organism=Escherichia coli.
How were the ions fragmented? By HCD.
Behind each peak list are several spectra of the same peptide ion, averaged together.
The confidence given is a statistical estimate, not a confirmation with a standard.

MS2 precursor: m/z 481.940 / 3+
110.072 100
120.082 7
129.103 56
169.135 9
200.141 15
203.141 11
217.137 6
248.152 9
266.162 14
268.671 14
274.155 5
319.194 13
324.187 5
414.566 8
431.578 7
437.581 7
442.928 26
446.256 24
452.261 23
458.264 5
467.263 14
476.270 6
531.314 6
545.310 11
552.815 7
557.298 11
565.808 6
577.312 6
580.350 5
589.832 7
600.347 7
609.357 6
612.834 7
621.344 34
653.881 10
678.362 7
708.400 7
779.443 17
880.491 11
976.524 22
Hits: {"HKANLTAQINKLA + a sodium ion in place of a proton (+21.982 Da) (site open)": "99%"}
Protein's organism: Escherichia coli
Fragment assignments: 110.072 Imm-H; 200.141 KA internal; 248.152 b2-H2O; 266.162 b2; 274.155 b5-NH3++; 324.187 b6-H2O++; 467.263 y4; 476.270 p-NH3+++; 545.310 y10-H2O++; 580.350 y5; 589.832 y11++; 653.881 y12++; 708.400 y6; 779.443 y7; 880.491 y8